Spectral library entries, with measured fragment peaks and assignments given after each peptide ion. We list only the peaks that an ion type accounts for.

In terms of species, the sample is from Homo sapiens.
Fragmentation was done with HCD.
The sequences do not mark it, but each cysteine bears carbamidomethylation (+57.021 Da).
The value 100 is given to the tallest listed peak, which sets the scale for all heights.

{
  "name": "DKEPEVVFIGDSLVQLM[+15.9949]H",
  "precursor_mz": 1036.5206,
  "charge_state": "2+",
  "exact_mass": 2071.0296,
  "ms2": [[110.072,29,"Imm-H"],[156.077,67,"y(1)"],[226.118,22,"b(2)-H2O"],[227.102,51,"b(2)-NH3"],[239.113,21,"y(2)-CH4SO"],[244.129,37,"b(2)"],[285.101,23,"y(2)-H2O"],[286.140,14,"int. IGD"],[303.112,42,"y(2)"],[326.170,57,"int. PEV"],[352.197,14,"y(3)-CH4SO"],[355.161,38,"b(3)-H2O"],[373.171,91,"b(3)"],[416.195,30,"y(3)"],[425.238,32,"int. PEVV"],[527.226,26,"y(4)-NH3"],[544.251,35,"y(4)"],[572.308,31,"int. PEVVF"],[599.269,13,"b(5)"],[643.322,25,"y(5)"],[680.328,15,"b(6)-H2O"],[685.388,17,"int. PEVVFI"],[698.334,53,"b(6)"],[769.407,11,"a(7)"],[797.404,48,"b(7)"],[843.439,30,"y(7)"],[850.443,22,"y(15)²⁺"],[944.465,28,"b(8)"],[951.489,44,"y(9)-CH4SO"],[958.470,18,"y(8)"],[1004.524,34,"p-CH4SO²⁺"],[1015.488,100,"y(9)"],[1039.550,13,"b(9)-H2O"],[1057.556,39,"b(9)"],[1128.570,41,"y(10)"],[1211.641,40,"y(11)-CH4SO"],[1229.602,11,"b(11)"],[1275.636,69,"y(11)"],[1310.708,16,"y(12)-CH4SO"],[1374.706,40,"y(12)"],[1473.789,14,"y(13)"],[1528.793,13,"b(14)"],[1635.871,19,"y(15)-CH4SO"],[1699.871,37,"y(15)"]]
}
Probability correct: 99%

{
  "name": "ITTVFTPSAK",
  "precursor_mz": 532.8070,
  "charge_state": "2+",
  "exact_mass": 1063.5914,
  "ms2": [[120.082,7,"Imm-F"],[129.103,11,"y(1)-H2O"],[130.087,4,"y(1)-NH3"],[147.114,10,"y(1)"],[167.082,3,"int. PS-H2O"],[185.093,4,"int. PS"],[187.145,52,"a(2)"],[197.130,13,"b(2)-H2O"],[201.125,19,"y(2)-NH3"],[203.104,3,"int. TT"],[215.140,50,"b(2)"],[298.178,31,"b(3)-H2O"],[316.188,5,"b(3)"],[375.215,5,"y(7)²⁺"],[387.261,4,"a(4)"],[397.247,12,"b(4)-H2O"],[402.237,23,"y(4)"],[415.258,4,"b(4)"],[416.734,26,"y(8)-H2O²⁺"],[425.741,6,"y(8)²⁺"],[445.246,3,"int. VFTP"],[449.245,3,"int. TTVF"],[467.257,3,"y(9)-H2O²⁺"],[476.261,5,"y(9)²⁺"],[503.285,21,"y(5)"],[523.805,9,"p-H2O²⁺"],[632.344,6,"y(6)-H2O"],[650.355,86,"y(6)"],[749.424,32,"y(7)"],[832.464,4,"y(8)-H2O"],[850.472,100,"y(8)"],[951.521,23,"y(9)"]]
}
Probability correct: 99%

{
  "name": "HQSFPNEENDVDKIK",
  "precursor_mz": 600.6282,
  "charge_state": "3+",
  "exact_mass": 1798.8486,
  "ms2": [[110.073,43,"Imm-H"],[120.083,12,"Imm-F"],[129.104,29,"y(1)-H2O"],[130.088,10,"y(1)-NH3"],[147.115,17,"y(1)"],[212.106,24,"int. PN"],[230.079,7,"int. ND"],[244.132,14,"int. DK"],[249.101,16,"b(2)-NH3"],[260.200,13,"y(2)"],[266.128,43,"b(2)"],[299.146,7,"b(5)²⁺"],[341.151,13,"int. PNE"],[353.161,15,"b(3)"],[356.169,6,"b(6)²⁺"],[388.297,19,"y(3)"],[412.180,8,"b(7)-NH3²⁺"],[416.239,10,"y(7)²⁺"],[420.690,14,"b(7)²⁺"],[471.751,9,"y(8)-H2O²⁺"],[472.236,13,"a(4)"],[480.761,6,"y(8)²⁺"],[482.221,41,"b(4)-H2O"],[500.232,100,"b(4)"],[503.327,21,"y(4)"],[536.278,11,"y(9)-H2O²⁺"],[602.394,21,"y(5)"],[642.320,8,"y(11)-NH3²⁺"],[650.834,26,"y(11)²⁺"],[711.329,41,"b(6)"],[717.425,21,"y(6)"],[814.438,15,"y(7)-NH3"],[831.468,47,"y(7)"],[840.372,26,"b(7)"],[942.497,7,"y(8)-H2O"],[960.510,28,"y(8)"],[969.413,9,"b(8)"],[1089.555,13,"y(9)"],[1300.656,7,"y(11)"]]
}
Probability correct: 99%

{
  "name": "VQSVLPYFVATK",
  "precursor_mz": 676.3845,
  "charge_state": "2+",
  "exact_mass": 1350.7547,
  "ms2": [[101.071,7,"Imm-Q"],[120.081,43,"Imm-F"],[129.103,30,"y(1)-H2O"],[130.086,10,"y(1)-NH3"],[136.076,25,"Imm-Y"],[147.113,20,"y(1)"],[171.113,6,"int. VA"],[187.108,10,"int. SV"],[200.140,22,"a(2)"],[211.108,36,"b(2)-NH3"],[216.098,10,"int. QS"],[228.135,67,"b(2)"],[248.161,6,"y(2)"],[261.123,9,"int. PY"],[297.156,34,"b(3)-H2O"],[315.167,26,"b(3)"],[319.198,12,"y(3)"],[396.224,14,"b(4)-H2O"],[408.192,21,"int. PYF"],[413.230,7,"y(7)²⁺"],[418.267,13,"y(4)"],[507.262,15,"int. PYFV"],[565.335,14,"y(5)"],[578.298,14,"int. PYFVA"],[617.846,11,"y(11)-H2O²⁺"],[825.451,100,"y(7)"],[938.536,41,"y(8)"],[1037.605,15,"y(9)"],[1104.606,7,"b(10)"],[1124.636,75,"y(10)"]]
}
Probability correct: 99%

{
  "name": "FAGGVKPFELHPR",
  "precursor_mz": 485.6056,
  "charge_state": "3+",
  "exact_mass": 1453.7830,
  "ms2": [[110.072,4,"Imm-H"],[120.082,100,"Imm-F"],[175.120,5,"y(1)"],[186.089,3,"int. AGG"],[191.119,41,"a(2)"],[205.120,2,"y(3)²⁺"],[214.120,1,"int. GGV"],[217.136,2,"int. PF-CO"],[219.115,14,"b(2)"],[228.172,4,"int. VK"],[245.130,1,"int. PF"],[251.153,2,"int. LH"],[255.147,2,"y(2)-NH3"],[261.663,2,"y(4)²⁺"],[272.174,17,"y(2)"],[285.158,4,"int. AGGV"],[374.173,3,"int. PFE"],[409.234,8,"y(3)"],[412.903,4,"y(11)³⁺"],[436.581,5,"y(12)³⁺"],[448.246,7,"y(7)²⁺"],[487.257,1,"int. PFEL"],[502.268,2,"int. KPFE"],[503.288,2,"y(8)-H2O²⁺"],[512.295,13,"y(8)²⁺"],[522.320,11,"y(4)"],[590.341,2,"y(10)²⁺"],[609.843,1,"y(11)-H2O²⁺"],[610.341,2,"y(11)-NH3²⁺"],[618.851,37,"y(11)²⁺"],[624.320,4,"int. PFELH"],[633.356,1,"y(5)-H2O"],[651.363,6,"y(5)"],[654.369,30,"y(12)²⁺"],[798.430,7,"y(6)"],[877.475,2,"y(7)-H2O"],[878.459,4,"y(7)-NH3"],[895.485,98,"y(7)"],[933.489,2,"b(9)"],[1023.583,6,"y(8)"]]
}
Probability correct: 99%

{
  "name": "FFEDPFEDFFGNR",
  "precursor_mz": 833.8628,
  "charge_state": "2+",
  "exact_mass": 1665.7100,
  "ms2": [[102.055,7,"Imm-E"],[120.081,100,"Imm-F"],[175.119,10,"y(1)"],[249.124,8,"int. FE-CO"],[267.150,72,"a(2)"],[277.118,8,"int. FE"],[295.144,30,"b(2)"],[346.184,8,"y(3)"],[392.145,10,"int. FED"],[493.251,6,"y(4)"],[539.213,7,"b(4)"],[564.759,12,"y(9)²⁺"],[640.321,18,"y(5)"],[755.344,14,"y(6)"],[884.391,10,"y(7)"],[1031.459,10,"y(8)"],[1128.511,67,"y(9)"],[1243.537,15,"y(10)"],[1372.576,12,"y(11)"]]
}
Probability correct: 99%